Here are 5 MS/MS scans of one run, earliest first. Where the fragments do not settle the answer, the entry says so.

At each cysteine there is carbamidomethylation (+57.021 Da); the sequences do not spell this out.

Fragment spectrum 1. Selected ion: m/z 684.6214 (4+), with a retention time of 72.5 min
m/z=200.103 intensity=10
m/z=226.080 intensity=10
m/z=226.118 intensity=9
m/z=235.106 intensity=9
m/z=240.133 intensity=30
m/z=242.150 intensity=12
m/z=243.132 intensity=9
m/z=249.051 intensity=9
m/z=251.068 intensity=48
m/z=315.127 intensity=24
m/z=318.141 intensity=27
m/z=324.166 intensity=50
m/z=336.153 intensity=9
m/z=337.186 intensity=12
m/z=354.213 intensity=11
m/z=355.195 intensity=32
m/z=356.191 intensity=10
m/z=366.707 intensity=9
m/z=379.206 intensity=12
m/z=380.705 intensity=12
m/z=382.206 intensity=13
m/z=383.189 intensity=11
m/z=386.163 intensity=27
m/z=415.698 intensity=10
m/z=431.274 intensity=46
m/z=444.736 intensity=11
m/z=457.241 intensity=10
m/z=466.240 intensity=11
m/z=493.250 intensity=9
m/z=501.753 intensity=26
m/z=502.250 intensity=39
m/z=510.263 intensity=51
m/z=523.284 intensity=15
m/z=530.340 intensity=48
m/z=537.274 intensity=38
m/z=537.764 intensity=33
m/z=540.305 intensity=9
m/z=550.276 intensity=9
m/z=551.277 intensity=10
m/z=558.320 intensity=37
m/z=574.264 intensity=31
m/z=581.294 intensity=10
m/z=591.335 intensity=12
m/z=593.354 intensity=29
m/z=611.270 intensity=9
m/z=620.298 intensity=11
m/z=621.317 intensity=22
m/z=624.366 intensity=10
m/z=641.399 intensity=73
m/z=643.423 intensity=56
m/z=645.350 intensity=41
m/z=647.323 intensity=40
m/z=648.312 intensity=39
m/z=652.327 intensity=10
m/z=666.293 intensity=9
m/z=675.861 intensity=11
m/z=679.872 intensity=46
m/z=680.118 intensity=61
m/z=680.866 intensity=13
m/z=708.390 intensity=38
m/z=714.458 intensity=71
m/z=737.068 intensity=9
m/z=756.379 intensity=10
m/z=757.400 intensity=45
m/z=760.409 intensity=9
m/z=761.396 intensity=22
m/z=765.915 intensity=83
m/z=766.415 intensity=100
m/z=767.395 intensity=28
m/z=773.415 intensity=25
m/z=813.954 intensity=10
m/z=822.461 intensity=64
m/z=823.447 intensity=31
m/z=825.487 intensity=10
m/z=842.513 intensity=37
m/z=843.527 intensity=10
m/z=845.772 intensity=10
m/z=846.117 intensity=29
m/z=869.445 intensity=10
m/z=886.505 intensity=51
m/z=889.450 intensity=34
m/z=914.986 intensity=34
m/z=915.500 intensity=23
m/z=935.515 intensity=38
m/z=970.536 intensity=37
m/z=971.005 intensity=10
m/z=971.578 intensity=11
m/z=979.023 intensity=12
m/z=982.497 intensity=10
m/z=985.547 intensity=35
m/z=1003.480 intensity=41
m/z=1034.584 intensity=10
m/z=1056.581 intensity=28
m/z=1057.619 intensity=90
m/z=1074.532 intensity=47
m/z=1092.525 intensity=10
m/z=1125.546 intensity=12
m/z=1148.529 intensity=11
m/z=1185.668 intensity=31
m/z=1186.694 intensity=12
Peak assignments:
m/z 431.274: y3 +QKR
m/z 530.340: y4 +V
m/z 643.423: y5 +L
m/z 714.458: y6 +A
m/z 842.513: y7 +Q
m/z 1057.619: y9 +SQ
m/z 593.354: y10++ +K
m/z 708.390: y12++ +TE
m/z 765.915: y13++ +D
m/z 822.461: y14++ +I
m/z 914.986: y16++ +NA
m/z 979.023: y17++ +Q
m/z 200.103: b2 +QA
m/z 825.487: y7-NH3
m/z 757.400: y13-NH3++
m/z 813.954: y14-NH3++
m/z 382.206: b4-H2O
m/z 383.189: b4-NH3
m/z 510.263: b5-H2O
m/z 647.323: b6-H2O
m/z 648.312: b6-NH3
m/z 324.166: b6-H2O++
m/z 760.409: b7-H2O
m/z 761.396: b7-NH3
m/z 380.705: b7-H2O++
m/z 889.450: b8-NH3
m/z 444.736: b8-H2O++
m/z 1003.480: b9-NH3
m/z 501.753: b9-H2O++
m/z 502.250: b9-NH3++
m/z 1074.532: b10-NH3
m/z 537.274: b10-H2O++
m/z 537.764: b10-NH3++
m/z 679.872: parent-H2O++++
m/z 680.118: parent-NH3++++
m/z 242.150: int(IQ)
m/z 356.191: int(IQN)
m/z 379.206: int(IQH)
m/z 466.240: int(SIQH)
m/z 493.250: int(HIQN)
m/z 766.415: y13++ iso1
Peptide: QASIQHIQNAIDTEKSQQALVQKR as its M+1 isotope
Confidence in the match: highly likely
Elemental formula: C115H196N38O39
Calculated mass: 2733.4522 Da
Source protein: ATP synthase peripheral stalk subunit b, mitochondrial (ATP5PB, P24539)
Location: 140-163

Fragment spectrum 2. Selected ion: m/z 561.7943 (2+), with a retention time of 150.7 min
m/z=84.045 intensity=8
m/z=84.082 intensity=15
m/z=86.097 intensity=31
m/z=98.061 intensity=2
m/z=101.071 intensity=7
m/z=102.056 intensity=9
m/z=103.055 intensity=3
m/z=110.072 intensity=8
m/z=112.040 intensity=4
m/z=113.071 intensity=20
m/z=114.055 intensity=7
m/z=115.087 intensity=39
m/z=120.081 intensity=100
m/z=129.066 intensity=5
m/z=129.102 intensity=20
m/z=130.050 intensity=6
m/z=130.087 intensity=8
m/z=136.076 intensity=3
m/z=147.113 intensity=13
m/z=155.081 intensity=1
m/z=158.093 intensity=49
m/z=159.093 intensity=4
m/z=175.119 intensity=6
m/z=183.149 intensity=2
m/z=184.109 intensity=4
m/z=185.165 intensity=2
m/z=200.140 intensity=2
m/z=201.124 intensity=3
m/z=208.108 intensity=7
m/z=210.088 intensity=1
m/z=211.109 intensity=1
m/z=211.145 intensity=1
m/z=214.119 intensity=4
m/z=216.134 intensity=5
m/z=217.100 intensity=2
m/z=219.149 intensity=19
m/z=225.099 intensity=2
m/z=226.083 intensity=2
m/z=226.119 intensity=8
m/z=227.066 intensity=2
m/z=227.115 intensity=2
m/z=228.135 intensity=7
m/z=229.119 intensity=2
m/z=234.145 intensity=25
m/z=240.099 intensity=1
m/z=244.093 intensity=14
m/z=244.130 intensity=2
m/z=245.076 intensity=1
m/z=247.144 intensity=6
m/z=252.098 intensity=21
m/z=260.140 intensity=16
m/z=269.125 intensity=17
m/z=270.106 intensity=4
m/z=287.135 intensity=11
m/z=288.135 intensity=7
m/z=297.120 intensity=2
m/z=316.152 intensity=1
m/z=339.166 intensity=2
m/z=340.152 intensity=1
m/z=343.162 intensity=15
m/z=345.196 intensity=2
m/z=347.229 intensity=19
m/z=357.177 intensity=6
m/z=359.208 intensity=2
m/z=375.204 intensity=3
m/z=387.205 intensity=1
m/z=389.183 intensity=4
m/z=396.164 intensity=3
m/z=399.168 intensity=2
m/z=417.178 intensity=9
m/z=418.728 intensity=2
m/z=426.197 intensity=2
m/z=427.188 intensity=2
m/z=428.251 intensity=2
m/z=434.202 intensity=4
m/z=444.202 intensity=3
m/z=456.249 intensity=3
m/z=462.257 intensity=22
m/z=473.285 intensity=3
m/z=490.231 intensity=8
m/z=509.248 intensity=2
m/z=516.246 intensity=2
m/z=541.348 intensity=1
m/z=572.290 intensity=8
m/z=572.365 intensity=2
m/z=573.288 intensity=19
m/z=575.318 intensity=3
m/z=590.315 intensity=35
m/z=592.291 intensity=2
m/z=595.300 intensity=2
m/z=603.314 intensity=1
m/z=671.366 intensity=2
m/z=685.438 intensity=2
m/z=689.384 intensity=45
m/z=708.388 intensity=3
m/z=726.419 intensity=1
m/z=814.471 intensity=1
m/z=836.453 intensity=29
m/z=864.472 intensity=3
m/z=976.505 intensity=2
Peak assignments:
m/z 147.113: y1 +K
m/z 234.145: y2 +S
m/z 347.229: y3 +L
m/z 462.257: y4 +D
m/z 590.315: y5 +Q
m/z 689.384: y6 +V
m/z 345.196: y6++
m/z 836.453: y7 +F
m/z 418.728: y7++
m/z 129.102: y1-H2O
m/z 130.087: y1-NH3
m/z 216.134: y2-H2O
m/z 573.288: y5-NH3
m/z 671.366: y6-H2O
m/z 200.140: int(VQ-CO)
m/z 201.124: int(LS)
m/z 219.149: int(FV-CO)
m/z 228.135: int(VQ)
m/z 229.119: int(DL)
m/z 244.093: int(QD)
m/z 247.144: int(FV)
m/z 316.152: int(DLS)
m/z 343.162: int(VQD)
m/z 357.177: int(QDL)
m/z 375.204: int(FVQ)
m/z 456.249: int(VQDL)
m/z 490.231: int(FVQD)
m/z 84.045: Imm-Q-NH3
m/z 84.082: Imm-K-NH3
m/z 86.097: Imm-L/I
m/z 101.071: Imm-Q
m/z 120.081: Imm-F
Peptide: (carb)-SRFVQDLSK
Confidence in the match: highly likely
Elemental formula: C48H79N15O16
Calculated mass: 1121.5829 Da
Error: -7.9 ppm
Source protein: UTP--glucose-1-phosphate uridylyltransferase (UGP2, Q16851)
Location: 2-10

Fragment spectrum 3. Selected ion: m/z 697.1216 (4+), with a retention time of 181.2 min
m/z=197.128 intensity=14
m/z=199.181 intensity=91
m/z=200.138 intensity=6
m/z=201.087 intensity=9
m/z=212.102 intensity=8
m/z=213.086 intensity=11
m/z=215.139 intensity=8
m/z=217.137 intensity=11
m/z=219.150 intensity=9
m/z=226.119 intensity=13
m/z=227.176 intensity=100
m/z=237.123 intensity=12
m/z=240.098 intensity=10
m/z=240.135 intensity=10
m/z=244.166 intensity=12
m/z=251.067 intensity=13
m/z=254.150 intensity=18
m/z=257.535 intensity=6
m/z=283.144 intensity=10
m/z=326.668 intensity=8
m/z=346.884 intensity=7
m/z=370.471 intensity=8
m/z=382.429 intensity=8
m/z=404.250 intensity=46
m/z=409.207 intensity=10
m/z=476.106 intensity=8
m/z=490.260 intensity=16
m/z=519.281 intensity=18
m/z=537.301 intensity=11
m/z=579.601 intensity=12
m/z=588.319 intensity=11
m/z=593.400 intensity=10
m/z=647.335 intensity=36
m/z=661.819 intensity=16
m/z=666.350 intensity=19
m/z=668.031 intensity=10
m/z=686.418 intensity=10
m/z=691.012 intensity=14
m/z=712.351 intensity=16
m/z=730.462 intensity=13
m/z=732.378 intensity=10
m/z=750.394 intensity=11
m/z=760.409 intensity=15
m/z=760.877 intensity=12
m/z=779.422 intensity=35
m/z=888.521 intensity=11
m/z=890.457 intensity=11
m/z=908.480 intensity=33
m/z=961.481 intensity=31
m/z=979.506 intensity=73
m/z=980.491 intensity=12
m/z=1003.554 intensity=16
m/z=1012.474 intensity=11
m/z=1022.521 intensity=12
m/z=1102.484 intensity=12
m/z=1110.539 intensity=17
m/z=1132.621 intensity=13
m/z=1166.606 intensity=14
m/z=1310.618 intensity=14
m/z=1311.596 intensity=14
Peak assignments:
m/z 404.250: y4
m/z 519.281: y5 +D
m/z 647.335: y6 +Q
m/z 760.409: y7 +L
m/z 888.521: y8 +K
m/z 1003.554: y9 +D
m/z 1166.606: y10 +Y
m/z 712.351: y12++ +EQ
m/z 1012.474: y18++
m/z 227.176: b2 +LI
m/z 593.400: b6
m/z 199.181: a2
m/z 226.119: int(GPA)
m/z 254.150: int(PVG)
Peptide: LILPVGPAGGNQMLEQYDKLQDGSIK as its M+1 isotope
Confidence in the match: highly likely
Elemental formula: C123H202N32O39S
Calculated mass: 2783.4528 Da
Source protein: Protein-L-isoaspartate(D-aspartate) O-methyltransferase (PCMT1, P22061)
Location: 179-204

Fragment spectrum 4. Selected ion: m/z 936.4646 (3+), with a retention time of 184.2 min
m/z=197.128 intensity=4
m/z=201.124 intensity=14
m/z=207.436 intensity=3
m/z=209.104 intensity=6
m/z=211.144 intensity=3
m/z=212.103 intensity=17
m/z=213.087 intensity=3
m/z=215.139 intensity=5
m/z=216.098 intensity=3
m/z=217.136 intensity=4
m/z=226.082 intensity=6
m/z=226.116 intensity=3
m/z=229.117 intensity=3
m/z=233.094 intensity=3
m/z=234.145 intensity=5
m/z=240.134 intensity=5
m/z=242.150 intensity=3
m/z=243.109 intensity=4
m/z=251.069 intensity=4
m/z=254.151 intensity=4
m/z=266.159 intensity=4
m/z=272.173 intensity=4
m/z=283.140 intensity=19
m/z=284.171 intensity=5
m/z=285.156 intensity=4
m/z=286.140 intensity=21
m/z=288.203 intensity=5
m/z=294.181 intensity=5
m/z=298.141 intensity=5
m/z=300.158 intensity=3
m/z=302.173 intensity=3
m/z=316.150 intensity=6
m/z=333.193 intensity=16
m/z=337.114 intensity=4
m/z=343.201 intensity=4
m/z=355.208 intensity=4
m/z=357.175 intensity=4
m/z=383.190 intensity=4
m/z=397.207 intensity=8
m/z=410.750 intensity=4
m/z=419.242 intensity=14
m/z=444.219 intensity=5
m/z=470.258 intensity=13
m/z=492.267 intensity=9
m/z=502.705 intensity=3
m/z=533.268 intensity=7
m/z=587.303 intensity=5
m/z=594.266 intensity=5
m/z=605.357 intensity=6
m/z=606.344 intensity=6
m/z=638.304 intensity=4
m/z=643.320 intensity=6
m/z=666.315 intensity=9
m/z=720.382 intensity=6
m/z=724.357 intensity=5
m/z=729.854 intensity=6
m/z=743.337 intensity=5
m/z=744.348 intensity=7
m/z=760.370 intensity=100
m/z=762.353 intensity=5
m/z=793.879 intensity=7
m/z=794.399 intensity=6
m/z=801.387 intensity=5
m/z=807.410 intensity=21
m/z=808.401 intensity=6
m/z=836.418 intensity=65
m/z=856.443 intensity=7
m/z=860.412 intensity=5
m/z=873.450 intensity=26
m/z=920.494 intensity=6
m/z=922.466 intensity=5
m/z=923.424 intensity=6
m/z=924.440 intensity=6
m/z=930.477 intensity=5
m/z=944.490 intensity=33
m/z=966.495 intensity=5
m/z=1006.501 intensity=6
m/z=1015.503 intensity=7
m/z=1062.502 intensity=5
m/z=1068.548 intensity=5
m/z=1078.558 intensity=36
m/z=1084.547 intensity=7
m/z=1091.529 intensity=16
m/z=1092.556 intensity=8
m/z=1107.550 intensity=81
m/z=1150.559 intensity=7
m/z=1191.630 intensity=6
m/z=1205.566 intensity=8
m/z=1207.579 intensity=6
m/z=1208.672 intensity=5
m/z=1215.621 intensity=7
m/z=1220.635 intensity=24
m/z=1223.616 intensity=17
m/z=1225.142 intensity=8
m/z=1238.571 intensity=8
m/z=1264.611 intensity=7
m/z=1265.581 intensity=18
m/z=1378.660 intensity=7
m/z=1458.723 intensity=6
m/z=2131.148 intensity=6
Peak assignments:
m/z 419.242: y3 +IMR
m/z 760.370: y6 +PED
m/z 873.450: y7 +I
m/z 944.490: y8 +A
m/z 1107.550: y9 +Y
m/z 1220.635: y10 +I
m/z 201.124: b2 +VT
m/z 316.150: b3 +D
m/z 856.443: b8
m/z 1084.547: b10 +VE
m/z 1215.621: b11 +M
m/z 729.854: b13++ +EN
m/z 793.879: b14++ +Q
m/z 743.337: y6-NH3
m/z 298.141: b3-H2O
m/z 923.424: b16-NH3++
m/z 1015.503: b18-NH3++
m/z 285.156: int(NGL)
Peptide: VTDNGLQKVEMENQIYAIPEDIMR as its M+1 isotope
Confidence in the match: highly likely
Elemental formula: C120H196N32O41S2
Calculated mass: 2805.3677 Da
Source protein: Hexokinase-2 (HK2, P52789)
Location: 97-120

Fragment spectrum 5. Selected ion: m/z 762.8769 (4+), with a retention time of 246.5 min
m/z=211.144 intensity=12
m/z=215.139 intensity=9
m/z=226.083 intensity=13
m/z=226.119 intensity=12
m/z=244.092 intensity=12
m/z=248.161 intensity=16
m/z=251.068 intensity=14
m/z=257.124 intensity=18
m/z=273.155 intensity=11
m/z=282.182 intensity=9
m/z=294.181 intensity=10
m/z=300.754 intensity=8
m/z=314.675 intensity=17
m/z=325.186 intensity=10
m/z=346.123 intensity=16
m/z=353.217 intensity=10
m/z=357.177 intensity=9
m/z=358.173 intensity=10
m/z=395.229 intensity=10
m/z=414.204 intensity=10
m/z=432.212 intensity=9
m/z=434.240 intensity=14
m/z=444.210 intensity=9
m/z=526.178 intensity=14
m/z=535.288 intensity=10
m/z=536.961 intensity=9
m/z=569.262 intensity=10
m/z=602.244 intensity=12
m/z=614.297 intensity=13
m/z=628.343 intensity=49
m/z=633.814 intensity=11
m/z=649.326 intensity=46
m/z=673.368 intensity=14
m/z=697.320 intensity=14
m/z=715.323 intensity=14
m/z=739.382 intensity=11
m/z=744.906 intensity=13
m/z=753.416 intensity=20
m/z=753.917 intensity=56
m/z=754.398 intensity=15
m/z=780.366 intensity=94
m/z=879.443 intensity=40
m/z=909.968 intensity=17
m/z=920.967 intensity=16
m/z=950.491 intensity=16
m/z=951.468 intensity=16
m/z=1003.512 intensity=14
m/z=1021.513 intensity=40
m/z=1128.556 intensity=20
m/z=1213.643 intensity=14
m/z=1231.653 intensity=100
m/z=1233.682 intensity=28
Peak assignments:
m/z 248.161: y2 +TK
m/z 434.240: y3 +W
m/z 535.288: y4 +T
m/z 649.326: y5 +N
m/z 780.366: y6 +M
m/z 879.443: y7 +V
m/z 950.491: y8 +A
m/z 1021.513: y9 +A
m/z 1231.653: y11 +PI
m/z 257.124: b3 +NAA
m/z 358.173: b4 +T
m/z 602.244: b6 +ED
m/z 715.323: b7 +L
m/z 1003.512: y9-H2O
m/z 1213.643: y11-H2O
m/z 697.320: b7-H2O
m/z 211.144: int(PI)
m/z 226.083: int(EN-H2O)
m/z 244.092: int(EN)
m/z 273.155: int(SGK)
m/z 282.182: int(PIA)
m/z 346.123: int(TED)
m/z 353.217: int(PIAA)
m/z 357.177: int(LEN)
m/z 444.210: int(SLEN)
Peptide: NAATEDLWESLENASGKPIAAVMNTWTK as its M+1 isotope
Confidence in the match: more likely than not
Other possibilities: NAATEDLWESLEN(deam)ASGKPIAAVMNTWTK (less likely)
A deamidated peptide is hard to tell from a heavier isotope of the unmodified one.
Source protein: Puromycin-sensitive aminopeptidase (NPEPPS, P55786)
Location: 472-499

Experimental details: Source species: Homo sapiens. Sample conditions: material: colon mucosa biopsy; clinical group: rheumatoid arthritis, gastrointestinal healthy; method: label-free LC-MS/MS, Q Exactive Plus, positive DDA. Proteins were cut into peptides with trypsin. Ion dissociation was performed by HCD.